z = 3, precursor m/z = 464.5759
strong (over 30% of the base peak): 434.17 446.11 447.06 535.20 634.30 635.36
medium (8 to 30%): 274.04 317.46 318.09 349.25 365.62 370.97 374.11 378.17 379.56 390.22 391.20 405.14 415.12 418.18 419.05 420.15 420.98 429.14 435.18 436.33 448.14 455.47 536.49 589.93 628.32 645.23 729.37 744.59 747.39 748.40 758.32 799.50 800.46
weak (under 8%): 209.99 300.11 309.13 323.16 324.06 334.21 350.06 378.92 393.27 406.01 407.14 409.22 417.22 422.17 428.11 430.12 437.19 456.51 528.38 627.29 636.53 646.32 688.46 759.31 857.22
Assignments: y2 274.04, y3 434.17, y4 535.20, y5 634.30, y5(2+) 318.09, y6 747.39, y6(2+) 374.11, b5 645.23, b5(2+) 323.16, b6 758.32, b6(2+) 379.56, b7(2+) 429.14, y3-17 417.22, y6-18 729.37, b5-18 627.29, y3 isotope 435.18, y5 isotope 635.36, b5 isotope 646.32, y6 isotope 748.40, b6 isotope 759.31
Candidate: QKDC[Carbamidomethyl]IIVTC[Carbamidomethyl]VR
How sure: secure, 98%
Error: -0.2 ppm; Cleavages seen: 5 of 10; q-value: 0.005; Protein match: Probable helicase senataxin (Setx, A2AKX3); Protein positions: 2357-2367; Neutral mass: 1390.706 Da; Order not shown by the fragments: Q1-I5, V10-R11

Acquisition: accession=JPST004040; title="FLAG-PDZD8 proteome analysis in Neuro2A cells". The origin of the sample is Mus musculus. Conditions of this sample: strain: Neuro2A; material: cells; extract: anti-FLAG immunoprecipitate, SDS-PAGE gel. The peptides result from digestion with trypsin. The mass spectrometer was LTQ Orbitrap. Fragments were measured at unit resolution, so match them within 0.5 m/z.